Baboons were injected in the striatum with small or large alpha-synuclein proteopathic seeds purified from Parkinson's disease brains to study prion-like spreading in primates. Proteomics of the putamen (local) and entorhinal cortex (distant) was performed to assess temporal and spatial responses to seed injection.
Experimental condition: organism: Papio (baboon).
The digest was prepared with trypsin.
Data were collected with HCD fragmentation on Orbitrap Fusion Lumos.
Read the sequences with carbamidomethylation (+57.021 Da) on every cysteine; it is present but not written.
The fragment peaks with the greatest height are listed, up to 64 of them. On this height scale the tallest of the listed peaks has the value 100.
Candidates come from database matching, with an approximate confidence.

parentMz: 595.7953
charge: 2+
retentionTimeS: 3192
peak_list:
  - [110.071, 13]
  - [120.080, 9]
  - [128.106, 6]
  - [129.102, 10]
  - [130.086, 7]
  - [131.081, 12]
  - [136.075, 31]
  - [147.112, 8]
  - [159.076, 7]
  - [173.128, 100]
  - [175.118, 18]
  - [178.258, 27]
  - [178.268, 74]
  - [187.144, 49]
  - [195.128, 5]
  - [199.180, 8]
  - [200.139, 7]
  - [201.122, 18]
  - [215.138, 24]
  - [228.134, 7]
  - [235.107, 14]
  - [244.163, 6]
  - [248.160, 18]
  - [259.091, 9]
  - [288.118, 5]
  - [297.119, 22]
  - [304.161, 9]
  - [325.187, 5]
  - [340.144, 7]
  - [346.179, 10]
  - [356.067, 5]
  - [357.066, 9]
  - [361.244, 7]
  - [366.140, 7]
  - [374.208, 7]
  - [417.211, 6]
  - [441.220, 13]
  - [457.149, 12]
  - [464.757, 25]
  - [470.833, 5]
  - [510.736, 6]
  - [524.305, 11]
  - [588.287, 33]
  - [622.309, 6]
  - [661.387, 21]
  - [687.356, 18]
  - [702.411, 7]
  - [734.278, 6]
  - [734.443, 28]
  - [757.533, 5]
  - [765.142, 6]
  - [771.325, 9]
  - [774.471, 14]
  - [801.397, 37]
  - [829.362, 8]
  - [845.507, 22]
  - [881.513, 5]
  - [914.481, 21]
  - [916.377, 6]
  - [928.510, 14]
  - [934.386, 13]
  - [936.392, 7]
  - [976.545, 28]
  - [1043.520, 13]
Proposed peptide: [Gln->pyro-Glu]-QANCPLYITK
How sure: 0.90
Calculated monoisotopic mass: 1189.5801 Da
Mass error: -3.4 ppm
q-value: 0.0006
Source protein: Dihydropyrimidinase-related protein 4 (DPYSL4, A0A096NSV5)
Order taken from the database: Q1-N3, P5-L6
Ion assignments:
  136.075 Imm-Y
  734.443 y6
  297.119 b3
  248.160 y2
  457.149 b4
  524.305 y4
  129.102 y1-18
  147.112 y1
  130.086 y1-17
  361.244 y3
Probable co-eluting peptide: TLMALGSVAVTK/2 at m/z 595.84, with b2 215.138, b3 346.179, y7 661.387, y8 774.471, y9 845.507, y10 976.545